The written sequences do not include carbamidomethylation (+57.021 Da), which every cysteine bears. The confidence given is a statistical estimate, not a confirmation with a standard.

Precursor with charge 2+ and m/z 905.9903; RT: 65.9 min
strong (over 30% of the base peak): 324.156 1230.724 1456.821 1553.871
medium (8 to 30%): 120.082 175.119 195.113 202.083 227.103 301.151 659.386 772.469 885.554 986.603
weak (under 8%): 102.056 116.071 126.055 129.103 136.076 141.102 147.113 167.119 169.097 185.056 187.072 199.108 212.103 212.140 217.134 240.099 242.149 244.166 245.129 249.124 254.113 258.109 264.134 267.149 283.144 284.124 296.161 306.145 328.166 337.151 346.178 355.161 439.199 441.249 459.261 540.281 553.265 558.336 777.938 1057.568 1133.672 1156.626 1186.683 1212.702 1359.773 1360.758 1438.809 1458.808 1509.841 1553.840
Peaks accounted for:
102.056,a1
120.082,Imm-F
141.102,int(AP-CO)
167.119,int(PP-CO)
169.097,int(AP)
175.119,y1
187.072,b2
195.113,int(PP)
199.108,int(PE-CO)
217.134,int(PF-CO)
227.103,int(PE)
240.099,b3-H2O
245.129,int(PF)
249.124,int(FT)
258.109,b3
301.151,int(TAQ)
306.145,int(PPE-H2O)
324.156,int(PPE)
328.166,int(PFT-H2O)
337.151,b4-H2O
346.178,int(PFT)
355.161,b4
459.261,int(PFTI)
558.336,y5
659.386,y6
772.469,y7
885.554,y8
986.603,y9
1133.672,y10
1230.724,y11
1359.773,y12
1438.809,y13-H2O
1456.821,y13
1553.871,y14
Proposed peptides:
- EGAPPEPFTIITAQAIR - 99%
PTMs: none | Formula: C82H131N21O25 | Calculated mass: 1809.9625 Da | Precursor error: +2.0 ppm | Bond coverage: 12 of 16 | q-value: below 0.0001 | Neutral mass: 1809.966 Da | Stretches of unproven order: E1-G2, A13-I16

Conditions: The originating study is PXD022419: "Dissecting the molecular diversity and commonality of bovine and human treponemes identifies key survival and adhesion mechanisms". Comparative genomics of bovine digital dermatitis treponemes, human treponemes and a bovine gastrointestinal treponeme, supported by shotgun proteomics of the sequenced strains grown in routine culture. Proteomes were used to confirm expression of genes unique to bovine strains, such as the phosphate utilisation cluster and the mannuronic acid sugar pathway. Sample conditions: material: cell pellet. Protease for the digest: trypsin. MS instrument: Q Exactive.